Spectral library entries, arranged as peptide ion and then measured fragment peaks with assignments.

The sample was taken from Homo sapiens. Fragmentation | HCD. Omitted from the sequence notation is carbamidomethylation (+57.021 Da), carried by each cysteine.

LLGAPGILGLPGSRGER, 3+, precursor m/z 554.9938
* 1152.637 -> 2,
* 1134.625 -> 2,
* 1041.578 -> 4 = y10,
* 1024.553 -> 5 = y10-NH3,
* 928.495 -> 6 = y9,
* 911.468 -> 7 = y9-NH3,
* 885.482 -> 2,
* 854.446 -> 2 = y8-NH3,
* 775.443 -> 13 = y16++,
* 772.394 -> 2,
* 758.390 -> 11 = y7,
* 741.364 -> 15 = y7-NH3,
* 718.902 -> 72 = y15++,
* 716.365 -> 2,
* 709.895 -> 3 = y15-H2O++,
* 698.356 -> 2,
* 690.391 -> 5 = y14++,
* 686.421 -> 2,
* 654.873 -> 100 = y13++,
* 646.362 -> 7 = y13-NH3++,
* 645.868 -> 4 = y13-H2O++,
* 606.346 -> 19 = y12++,
* 602.290 -> 2,
* 577.835 -> 7 = y11++,
* 573.336 -> 3,
* 551.354 -> 3 = internal PGILGL,
* 523.359 -> 5,
* 521.294 -> 15 = y10++,
* 464.752 -> 13 = y9++,
* 438.271 -> 5 = internal PGILG,
* 436.917 -> 7,
* 436.240 -> 2 = y8++,
* 410.277 -> 3,
* 396.224 -> 3,
* 381.249 -> 3 = internal PGIL,
* 379.699 -> 6 = y7++,
* 371.188 -> 2 = y7-NH3++,
* 368.229 -> 2,
* 361.183 -> 3 = y3,
* 355.233 -> 3 = b4,
* 353.254 -> 3,
* 327.239 -> 7 = a4,
* 325.187 -> 2 = internal GLPG,
* 284.197 -> 37 = b3,
* 283.140 -> 4 = internal GAPG,
* 268.166 -> 16 = internal PGI,
* 253.191 -> 3,
* 244.165 -> 2,
* 242.150 -> 5 = internal LGA,
* 240.171 -> 6,
* 227.175 -> 23 = b2,
* 226.120 -> 2 = internal GAP,
* 225.196 -> 3,
* 199.181 -> 47 = a2,
* 181.097 -> 2 = y3++,
* 175.119 -> 14 = y1,
* 172.108 -> 3,
* 171.113 -> 6 = internal LG,
* 159.091 -> 4,
* 155.082 -> 17 = internal PG,
* 143.118 -> 2 = internal LG-CO,
* 136.076 -> 6,
* 129.102 -> 7,
* 120.081 -> 8
Reliability: 99%

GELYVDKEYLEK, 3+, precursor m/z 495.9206
* 1153.581 -> 3,
* 1040.493 -> 3,
* 1023.535 -> 31 = y8,
* 924.467 -> 40 = y7,
* 911.453 -> 5,
* 906.456 -> 3 = y7-H2O,
* 877.429 -> 5,
* 809.440 -> 19 = y6,
* 778.365 -> 4,
* 748.388 -> 6,
* 705.862 -> 8 = y11-H2O++,
* 681.345 -> 19 = y5,
* 664.326 -> 3,
* 663.336 -> 6 = y5-H2O,
* 650.345 -> 100 = y10++,
* 649.321 -> 4,
* 641.341 -> 3 = y10-H2O++,
* 635.305 -> 4,
* 595.295 -> 3,
* 593.803 -> 75 = y9++,
* 552.303 -> 20 = y4,
* 538.262 -> 3,
* 534.294 -> 3 = y4-H2O,
* 527.257 -> 12,
* 512.272 -> 45 = y8++,
* 503.267 -> 4 = y8-H2O++,
* 491.250 -> 4 = internal LYVD,
* 490.253 -> 3,
* 484.576 -> 4,
* 484.249 -> 4,
* 472.230 -> 3,
* 471.718 -> 4,
* 462.738 -> 16 = y7++,
* 409.219 -> 7,
* 405.224 -> 8 = y6++,
* 398.214 -> 3,
* 396.710 -> 3 = y6-NH3++,
* 389.239 -> 10 = y3,
* 388.187 -> 4,
* 378.165 -> 4 = internal YVD,
* 376.223 -> 4 = internal LYV,
* 300.155 -> 12 = b3,
* 277.155 -> 37 = internal LY,
* 276.155 -> 12 = y2,
* 272.160 -> 3 = a3,
* 263.139 -> 9 = internal YV,
* 258.145 -> 13 = y2-H2O,
* 254.159 -> 4,
* 249.160 -> 53 = internal LY-CO,
* 244.129 -> 4 = internal DK,
* 243.134 -> 3 = internal EL,
* 240.134 -> 5,
* 235.144 -> 26 = internal YV-CO,
* 226.118 -> 5,
* 197.129 -> 4,
* 187.071 -> 66 = b2,
* 170.045 -> 7,
* 159.076 -> 67 = a2,
* 147.113 -> 18 = y1,
* 141.066 -> 62,
* 136.076 -> 38 = imm. Y,
* 130.086 -> 11 = y1-NH3,
* 129.102 -> 16 = y1-H2O,
* 124.039 -> 21
Reliability: 99%

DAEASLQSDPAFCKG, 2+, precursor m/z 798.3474
* 1280.573 -> 12 = y12,
* 1278.683 -> 5,
* 1209.548 -> 30 = y11,
* 1194.550 -> 5,
* 1122.514 -> 20 = y10,
* 1081.455 -> 7,
* 1026.543 -> 7,
* 1025.554 -> 7,
* 1009.431 -> 28 = y9,
* 992.404 -> 27 = y9-NH3,
* 991.421 -> 10 = y9-H2O,
* 927.475 -> 6,
* 926.491 -> 7,
* 881.372 -> 46 = y8,
* 863.348 -> 4,
* 812.442 -> 8,
* 802.358 -> 6 = b8,
* 794.338 -> 18 = y7,
* 765.322 -> 5,
* 715.330 -> 5 = b7,
* 679.312 -> 100 = y6,
* 661.297 -> 5,
* 639.847 -> 8,
* 587.267 -> 13 = b6,
* 569.257 -> 29 = b6-H2O,
* 565.276 -> 4,
* 563.265 -> 6,
* 511.223 -> 16,
* 498.220 -> 25,
* 496.242 -> 4,
* 481.196 -> 5,
* 474.184 -> 17 = b5,
* 456.172 -> 17 = b5-H2O,
* 455.215 -> 4,
* 429.162 -> 6,
* 387.150 -> 25 = b4,
* 385.133 -> 9,
* 383.155 -> 9,
* 369.179 -> 9,
* 369.140 -> 6 = b4-H2O,
* 364.154 -> 26,
* 355.161 -> 11,
* 346.143 -> 12,
* 337.187 -> 4,
* 328.133 -> 6,
* 316.114 -> 42 = b3,
* 300.120 -> 4 = internal SDP,
* 298.104 -> 6 = b3-H2O,
* 288.119 -> 5 = a3,
* 274.103 -> 4,
* 272.125 -> 17 = internal AEA,
* 270.110 -> 5,
* 254.150 -> 10,
* 234.145 -> 4,
* 201.124 -> 4 = internal SL,
* 201.087 -> 26 = internal AE,
* 187.071 -> 35 = b2,
* 175.119 -> 4,
* 159.077 -> 34 = a2,
* 155.082 -> 6,
* 147.113 -> 7,
* 141.066 -> 4,
* 130.086 -> 4,
* 129.102 -> 6
Reliability: 90%

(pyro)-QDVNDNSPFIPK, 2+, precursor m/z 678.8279
* 1130.577 -> 5,
* 1031.520 -> 4 = y9,
* 1015.559 -> 2,
* 1014.497 -> 2 = y9-NH3,
* 983.381 -> 3 = b9-NH3,
* 938.546 -> 2,
* 917.478 -> 6 = y8,
* 902.465 -> 7,
* 802.450 -> 6 = y7,
* 773.419 -> 5,
* 756.284 -> 18 = b7,
* 739.259 -> 7 = b7-NH3,
* 738.273 -> 5 = b7-H2O,
* 721.246 -> 3,
* 688.406 -> 6 = y6,
* 669.251 -> 2 = b6,
* 658.392 -> 2,
* 653.366 -> 2,
* 642.350 -> 2,
* 601.374 -> 9 = y5,
* 555.208 -> 9 = b5,
* 535.775 -> 6,
* 482.311 -> 2,
* 445.247 -> 2 = internal SPFI,
* 440.180 -> 3 = b4,
* 431.155 -> 2 = internal NDNS,
* 411.226 -> 3,
* 395.158 -> 3,
* 358.214 -> 3 = internal PFI,
* 357.251 -> 5 = y3,
* 344.122 -> 2 = internal NDN,
* 343.163 -> 5,
* 332.162 -> 4 = internal SPF,
* 330.219 -> 3,
* 326.136 -> 5 = b3,
* 317.111 -> 2 = internal DNS,
* 298.141 -> 8 = a3,
* 280.130 -> 2,
* 245.130 -> 7 = internal PF,
* 244.167 -> 100 = y2,
* 230.078 -> 5 = internal ND,
* 229.119 -> 3,
* 228.136 -> 4,
* 226.156 -> 13 = y2-H2O,
* 217.135 -> 3 = internal PF-CO,
* 214.120 -> 3 = internal VN,
* 211.109 -> 2,
* 202.083 -> 4 = internal NS,
* 201.124 -> 6,
* 197.130 -> 3,
* 183.114 -> 3,
* 175.120 -> 2,
* 173.129 -> 3,
* 169.134 -> 2,
* 169.098 -> 2,
* 147.114 -> 16 = y1,
* 136.076 -> 7,
* 130.087 -> 5 = y1-NH3,
* 129.103 -> 13 = y1-H2O,
* 120.082 -> 6 = imm. F,
* 110.072 -> 3,
* 102.056 -> 2,
* 101.108 -> 2 = imm. K,
* 101.072 -> 2 = imm. Q
Reliability: 99%

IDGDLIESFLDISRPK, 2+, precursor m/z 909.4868
* 1417.816 -> 5 = y12,
* 1305.712 -> 26,
* 1304.734 -> 39 = y11,
* 1191.641 -> 100 = y10,
* 1174.639 -> 8,
* 1064.555 -> 6,
* 1062.599 -> 66 = y9,
* 976.556 -> 15,
* 975.569 -> 25 = y8,
* 901.000 -> 5,
* 853.444 -> 7,
* 843.412 -> 6 = b8,
* 828.497 -> 34 = y7,
* 795.431 -> 20 = y14++,
* 715.408 -> 36 = y6,
* 643.296 -> 8,
* 627.343 -> 5 = b6,
* 600.389 -> 38 = y5,
* 599.340 -> 5 = a6,
* 531.313 -> 5,
* 514.253 -> 32 = b5,
* 496.238 -> 5 = b5-H2O,
* 487.302 -> 14 = y4,
* 486.257 -> 20 = a5,
* 469.232 -> 7,
* 468.248 -> 5,
* 440.019 -> 3,
* 401.168 -> 79 = b4,
* 400.268 -> 4 = y3,
* 399.228 -> 4 = internal GDLI,
* 383.156 -> 7 = b4-H2O,
* 373.174 -> 15 = a4,
* 288.083 -> 29 = internal DGD,
* 286.140 -> 23 = b3,
* 274.185 -> 3,
* 244.166 -> 22 = y2,
* 243.137 -> 4 = internal IE,
* 231.099 -> 5,
* 229.119 -> 14 = b2,
* 228.802 -> 3,
* 228.136 -> 3,
* 227.178 -> 4 = internal LI,
* 201.124 -> 14 = a2,
* 199.181 -> 5 = internal LI-CO,
* 183.113 -> 2,
* 175.120 -> 3,
* 169.097 -> 4,
* 158.093 -> 3,
* 147.113 -> 4 = y1,
* 130.086 -> 2 = y1-NH3,
* 129.103 -> 16 = y1-H2O,
* 127.119 -> 2,
* 120.081 -> 6 = imm. F
Reliability: 99%

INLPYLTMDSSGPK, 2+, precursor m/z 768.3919
* 1308.658 -> 5 = y12,
* 1195.566 -> 78 = y11,
* 1098.518 -> 11 = y10,
* 1065.599 -> 10,
* 994.553 -> 7,
* 978.492 -> 4,
* 977.504 -> 5,
* 946.498 -> 2 = b8,
* 935.450 -> 16 = y9,
* 866.465 -> 13,
* 842.429 -> 3,
* 833.408 -> 3,
* 822.366 -> 28 = y8,
* 809.374 -> 2,
* 721.319 -> 12 = y7,
* 714.412 -> 3 = b6,
* 697.386 -> 2 = b6-NH3,
* 694.415 -> 4,
* 654.828 -> 5 = y12++,
* 601.337 -> 2 = b5,
* 598.290 -> 9 = y11++,
* 590.273 -> 5 = y6,
* 589.283 -> 3 = y11-H2O++,
* 585.250 -> 5,
* 584.315 -> 3 = b5-NH3,
* 584.244 -> 3,
* 583.248 -> 5,
* 581.328 -> 3,
* 542.287 -> 3,
* 518.297 -> 3,
* 475.254 -> 9 = y5,
* 471.239 -> 5,
* 459.259 -> 2,
* 428.287 -> 3,
* 421.248 -> 2 = b4-NH3,
* 376.151 -> 3,
* 374.207 -> 7 = internal LPY,
* 358.161 -> 14,
* 353.181 -> 2,
* 347.228 -> 4,
* 341.219 -> 21 = b3,
* 325.189 -> 3 = internal NLP,
* 296.197 -> 5,
* 261.123 -> 10 = internal PY,
* 234.146 -> 6,
* 233.129 -> 11 = internal PY-CO,
* 229.118 -> 8,
* 228.135 -> 100 = b2,
* 216.135 -> 3,
* 211.108 -> 12 = b2-NH3,
* 201.124 -> 11,
* 200.140 -> 7 = a2,
* 199.181 -> 3,
* 183.113 -> 8,
* 177.113 -> 2,
* 175.119 -> 2,
* 173.128 -> 2,
* 159.092 -> 3,
* 147.113 -> 7 = y1,
* 136.076 -> 9 = imm. Y,
* 133.086 -> 8,
* 130.087 -> 5 = y1-NH3,
* 129.103 -> 11 = y1-H2O,
* 120.081 -> 8
Reliability: 99%